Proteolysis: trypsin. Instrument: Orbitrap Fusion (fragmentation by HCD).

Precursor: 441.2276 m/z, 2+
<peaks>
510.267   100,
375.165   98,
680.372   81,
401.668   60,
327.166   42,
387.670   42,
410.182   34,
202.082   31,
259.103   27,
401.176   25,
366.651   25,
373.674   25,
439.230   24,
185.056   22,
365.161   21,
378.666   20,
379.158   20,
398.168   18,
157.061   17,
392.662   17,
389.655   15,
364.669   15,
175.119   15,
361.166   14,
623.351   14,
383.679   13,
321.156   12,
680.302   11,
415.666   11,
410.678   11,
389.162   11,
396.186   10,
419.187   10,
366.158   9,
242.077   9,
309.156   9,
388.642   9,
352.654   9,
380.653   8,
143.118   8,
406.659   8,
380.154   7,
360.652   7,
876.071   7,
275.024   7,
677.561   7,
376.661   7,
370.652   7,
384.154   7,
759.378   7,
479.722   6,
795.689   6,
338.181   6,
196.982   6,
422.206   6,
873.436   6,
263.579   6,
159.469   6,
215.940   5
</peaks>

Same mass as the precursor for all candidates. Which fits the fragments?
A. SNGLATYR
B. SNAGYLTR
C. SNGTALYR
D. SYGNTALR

The answer is A.

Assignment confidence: high
Explained peaks: y1 = 175.119, b2-NH3 = 185.056, b2 = 202.082, b3-NH3 = 242.077, b3 = 259.103, y2-NH3 = 321.156, y2 = 338.181, y3-NH3 = 422.206, y3 = 439.230, y4 = 510.267, y5 = 623.351, y6 = 680.372